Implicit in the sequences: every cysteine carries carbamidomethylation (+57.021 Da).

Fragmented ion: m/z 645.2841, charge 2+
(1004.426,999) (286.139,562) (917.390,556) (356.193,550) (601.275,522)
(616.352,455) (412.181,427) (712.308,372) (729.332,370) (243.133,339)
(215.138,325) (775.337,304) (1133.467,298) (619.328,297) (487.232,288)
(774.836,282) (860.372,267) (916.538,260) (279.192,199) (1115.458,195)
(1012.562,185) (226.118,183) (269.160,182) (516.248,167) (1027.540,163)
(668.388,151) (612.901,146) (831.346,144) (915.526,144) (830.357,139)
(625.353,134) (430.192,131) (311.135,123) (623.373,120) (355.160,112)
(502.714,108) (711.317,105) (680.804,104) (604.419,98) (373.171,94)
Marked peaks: y(2) +IH = 269.160 | y(3) +S = 356.193 | y(4) +M = 487.232 | y(5) +N = 601.275 | y(6) +Q = 729.332 | y(7) +M = 860.372 | y(8) +G = 917.390 | y(9) +S = 1004.426 | y(9)++ = 502.714 | y(10) +E = 1133.467 | b(2) +(+43.01)-LE = 286.139 | b(3) +S = 373.171 | b(4) +G = 430.192 | y(6)-H2O = 711.317 | y(6)-NH3 = 712.308 | y(10)-H2O = 1115.458 | b(3)-H2O = 355.160 | b(4)-H2O = 412.181
First choice: (+43.01)-LESGMQNMSIH - 99%
Mass error: -0.3 ppm
Bond coverage: 9 of 10
Protein: Keratin, type II cytoskeletal 8 (KRT8, P05787)
Taxon: Homo sapiens
Order not fixed by the main ion series: I10-H11

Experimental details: Species: Homo sapiens. Sample conditions: strain: BT-474; material: cultured breast cancer cells; extract: full proteome, hydrophilic strong anion exchange fractionation; fraction: 11. Precursor fragmentation: HCD.